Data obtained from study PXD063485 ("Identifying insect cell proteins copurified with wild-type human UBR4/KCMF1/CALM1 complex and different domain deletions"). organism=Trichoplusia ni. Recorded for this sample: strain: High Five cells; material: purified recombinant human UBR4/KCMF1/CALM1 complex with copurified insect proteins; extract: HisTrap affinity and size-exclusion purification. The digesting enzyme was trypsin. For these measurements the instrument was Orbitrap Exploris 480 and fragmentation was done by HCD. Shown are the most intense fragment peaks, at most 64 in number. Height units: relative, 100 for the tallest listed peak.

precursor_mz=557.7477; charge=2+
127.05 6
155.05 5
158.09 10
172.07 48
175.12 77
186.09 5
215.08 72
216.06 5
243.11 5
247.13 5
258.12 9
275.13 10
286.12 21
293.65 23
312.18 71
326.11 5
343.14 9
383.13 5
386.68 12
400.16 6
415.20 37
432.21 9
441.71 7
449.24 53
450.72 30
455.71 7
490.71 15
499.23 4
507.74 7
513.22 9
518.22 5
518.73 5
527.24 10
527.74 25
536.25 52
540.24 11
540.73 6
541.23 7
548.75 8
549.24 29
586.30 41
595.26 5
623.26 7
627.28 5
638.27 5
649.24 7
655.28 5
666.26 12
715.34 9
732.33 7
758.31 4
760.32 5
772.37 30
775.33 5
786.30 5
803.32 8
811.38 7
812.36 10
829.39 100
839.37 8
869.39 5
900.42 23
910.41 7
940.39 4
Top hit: [Carbamyl]-GNAGGEHHHR
Chance of being right: 0.90
Mods: carbamylation on the N-terminus
Elemental formula: C43H63N21O15
Precursor mass error: -0.4 ppm
Backbone bonds with an ion: 9 of 9
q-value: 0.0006
Protein match: Large ribosomal subunit protein uL15 (LOC113508582, A0A7E5X521)
Location: 33-42
Taxon: Trichoplusia ni
Fragment matches:
829.39	y7
175.12	y1
215.08	b2
312.18	y2
449.24	y3
586.30	y4
415.20	y7^2
450.72	y8^2
772.37	y6
549.24	parent-17^2
900.42	y8
286.12	b3
386.68	y6^2
666.26	b7
158.09	y1-17
812.36	y7-17
275.13	internal HH
343.14	b4
258.12	a3
715.34	y5
432.21	y3-17
803.32	b8
548.75	parent-18^2
541.23	internal EHHH
507.74	y9^2
649.24	b7-17
811.38	y7-18
441.71	y8-18^2
400.16	b5
383.13	b5-17
786.30	b8-17
326.11	b4-17
243.11	internal NAG
775.33	a8
638.27	a7
186.09	internal NA
247.13	internal HH-28
940.39	b9
499.23	y9-17^2